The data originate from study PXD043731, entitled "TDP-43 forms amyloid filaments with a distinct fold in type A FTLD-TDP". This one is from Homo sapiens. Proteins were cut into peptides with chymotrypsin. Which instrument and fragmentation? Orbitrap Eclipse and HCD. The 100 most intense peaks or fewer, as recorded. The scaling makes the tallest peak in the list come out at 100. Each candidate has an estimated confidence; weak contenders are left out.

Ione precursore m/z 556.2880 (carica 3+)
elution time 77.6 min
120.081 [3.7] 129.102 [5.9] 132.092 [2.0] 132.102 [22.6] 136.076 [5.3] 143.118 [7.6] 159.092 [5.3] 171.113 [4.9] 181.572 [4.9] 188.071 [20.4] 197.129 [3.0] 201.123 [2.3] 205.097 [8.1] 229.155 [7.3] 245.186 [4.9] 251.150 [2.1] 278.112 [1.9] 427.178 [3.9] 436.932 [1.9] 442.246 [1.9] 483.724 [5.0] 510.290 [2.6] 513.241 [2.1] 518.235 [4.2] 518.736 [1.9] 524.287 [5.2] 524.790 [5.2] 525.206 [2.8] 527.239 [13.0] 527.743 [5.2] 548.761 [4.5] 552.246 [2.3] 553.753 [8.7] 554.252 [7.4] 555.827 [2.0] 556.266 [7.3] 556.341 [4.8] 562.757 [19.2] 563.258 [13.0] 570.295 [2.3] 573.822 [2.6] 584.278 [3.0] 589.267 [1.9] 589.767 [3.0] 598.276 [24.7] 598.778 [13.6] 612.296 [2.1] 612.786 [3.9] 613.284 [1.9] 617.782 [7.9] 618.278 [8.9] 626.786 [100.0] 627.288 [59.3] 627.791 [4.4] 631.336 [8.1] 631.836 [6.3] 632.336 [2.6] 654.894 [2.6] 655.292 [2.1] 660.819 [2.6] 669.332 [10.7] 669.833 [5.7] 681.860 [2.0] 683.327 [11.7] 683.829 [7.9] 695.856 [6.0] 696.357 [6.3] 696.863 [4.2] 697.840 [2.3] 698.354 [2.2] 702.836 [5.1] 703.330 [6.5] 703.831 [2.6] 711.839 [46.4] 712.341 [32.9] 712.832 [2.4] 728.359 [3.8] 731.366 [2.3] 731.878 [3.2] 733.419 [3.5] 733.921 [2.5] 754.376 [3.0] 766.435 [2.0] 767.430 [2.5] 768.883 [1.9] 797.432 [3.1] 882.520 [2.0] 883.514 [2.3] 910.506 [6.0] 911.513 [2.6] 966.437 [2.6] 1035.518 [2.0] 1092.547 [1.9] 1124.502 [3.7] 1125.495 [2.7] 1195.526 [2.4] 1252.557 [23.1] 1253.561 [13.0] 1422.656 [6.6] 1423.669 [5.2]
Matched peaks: y1 +L 132.102, y2 +L 245.186, b5 525.206, b8++ +GRD 427.178, b9 +L 966.437, b9++ 483.724, b10++ +S 527.239, b11 +A 1124.502, b11++ 562.757, b12++ +A 598.276, b13 +G 1252.557, b13++ 626.786, b14++ +I 683.327, b15 +G 1422.656, b15++ 711.839, b10-H2O++ 518.235, b11-H2O++ 553.753, b12-H2O++ 589.267, b12-NH3++ 589.767, b13-H2O++ 617.782, b13-NH3++ 618.278, b15-H2O++ 702.836, b15-NH3++ 703.330, internal-GI-CO 143.118, internal-GI 171.113, internal-LS 201.123, b10-H2O++ isotope 518.736, b10++ isotope 527.743, b11-H2O++ isotope 554.252, b11++ isotope 563.258, b12++ isotope 598.778, b13++ isotope 627.288, b13++ 2nd isotope 627.791, b14++ isotope 683.829, b15-NH3++ isotope 703.831, b15++ isotope 712.341, b13 isotope 1253.561, b15 isotope 1423.669
Proposed sequence: DSQGHGRDLSAAGIGLL (confidence 99%)
Mods: none | Theoretical neutral mass: 1665.8434 Da | Share of listed intensity explained: 68% | Source protein: Matrin-3 (MATR3, P43243) | Protein positions: 13-29 | Protein's organism: Homo sapiens | Termini: one end was not made by the enzyme